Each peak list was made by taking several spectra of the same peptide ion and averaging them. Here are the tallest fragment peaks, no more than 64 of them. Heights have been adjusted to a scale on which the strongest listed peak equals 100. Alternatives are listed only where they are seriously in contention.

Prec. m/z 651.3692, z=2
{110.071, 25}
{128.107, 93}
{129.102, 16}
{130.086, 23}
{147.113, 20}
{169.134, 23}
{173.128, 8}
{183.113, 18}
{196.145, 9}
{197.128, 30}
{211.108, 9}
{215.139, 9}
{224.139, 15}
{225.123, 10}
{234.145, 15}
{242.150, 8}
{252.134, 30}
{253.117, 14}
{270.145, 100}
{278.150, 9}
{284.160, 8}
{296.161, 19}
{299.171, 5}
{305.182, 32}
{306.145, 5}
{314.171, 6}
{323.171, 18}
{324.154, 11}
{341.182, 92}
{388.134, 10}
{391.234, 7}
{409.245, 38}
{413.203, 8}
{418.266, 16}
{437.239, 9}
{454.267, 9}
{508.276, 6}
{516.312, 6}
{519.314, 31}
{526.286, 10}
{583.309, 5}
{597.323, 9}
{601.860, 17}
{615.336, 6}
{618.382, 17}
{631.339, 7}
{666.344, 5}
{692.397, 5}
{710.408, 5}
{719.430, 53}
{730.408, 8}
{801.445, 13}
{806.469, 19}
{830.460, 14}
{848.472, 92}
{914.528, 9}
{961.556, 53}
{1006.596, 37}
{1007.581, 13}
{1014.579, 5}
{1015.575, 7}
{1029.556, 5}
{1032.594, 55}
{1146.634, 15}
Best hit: [+42.0106]-INALETVTIASK (high, 99%)
Chemical formula: C57H100N14O20
Explained intensity: 71%
Bond coverage: 11 of 11
Protein's organism: Escherichia coli
Order not fixed by the main ion series: none
Peaks accounted for:
147.113  y1
234.145  y2
305.182  y3
418.266  y4
519.314  y5
618.382  y6
719.430  y7
848.472  y8
961.556  y9
1032.594  y10
1146.634  y11
270.145  b2
341.182  b3
454.267  b4
583.309  b5
129.102  y1-H2O
130.086  y1-NH3
830.460  y8-H2O
1014.579  y10-H2O
1015.575  y10-NH3
252.134  b2-H2O
253.117  b2-NH3
323.171  b3-H2O
324.154  b3-NH3
437.239  b4-NH3
666.344  b6-H2O
128.107  a1
242.150  a2
197.128  TI-H2O internal
215.139  TI internal
296.161  ALE-H2O internal
299.171  NAL internal
314.171  ALE internal

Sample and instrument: Organism(s): Escherichia coli. Fragmentation was done with HCD.